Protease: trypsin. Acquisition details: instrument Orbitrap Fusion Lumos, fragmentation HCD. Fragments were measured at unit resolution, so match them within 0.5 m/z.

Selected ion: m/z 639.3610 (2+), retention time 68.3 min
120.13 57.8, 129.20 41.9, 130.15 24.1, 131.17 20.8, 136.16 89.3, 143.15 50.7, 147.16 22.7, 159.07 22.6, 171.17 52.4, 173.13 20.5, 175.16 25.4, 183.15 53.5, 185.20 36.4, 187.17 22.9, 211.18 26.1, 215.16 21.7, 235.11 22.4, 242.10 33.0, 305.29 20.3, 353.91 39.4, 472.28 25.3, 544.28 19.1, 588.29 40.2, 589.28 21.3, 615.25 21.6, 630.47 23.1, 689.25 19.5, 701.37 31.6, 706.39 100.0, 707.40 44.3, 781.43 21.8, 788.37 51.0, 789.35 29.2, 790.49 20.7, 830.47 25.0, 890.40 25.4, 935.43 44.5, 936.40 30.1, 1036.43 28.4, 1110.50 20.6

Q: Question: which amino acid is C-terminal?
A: Lysine, K.

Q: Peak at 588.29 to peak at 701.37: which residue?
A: Spacing 113.08 -> leucine or isoleucine (L/I), residue mass 113.08.

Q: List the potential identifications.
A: GLATFSLGAEALK
How sure: high, 99%

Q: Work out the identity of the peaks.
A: 120.13: imm(F); 171.17: b2; 788.37: y8; 143.15: a2; 935.43: y9; 588.29: y6; 242.10: b3; 701.37: y7; 936.40: y9 M+1; 789.35: y8 M+1; 1036.43: y10; 472.28: b5-H2O; 630.47: precursor-H2O 2+; 147.16: y1

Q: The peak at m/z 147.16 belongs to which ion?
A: The peak at m/z 147.16 belongs to y1, i.e. the last residue (K), charge 1+.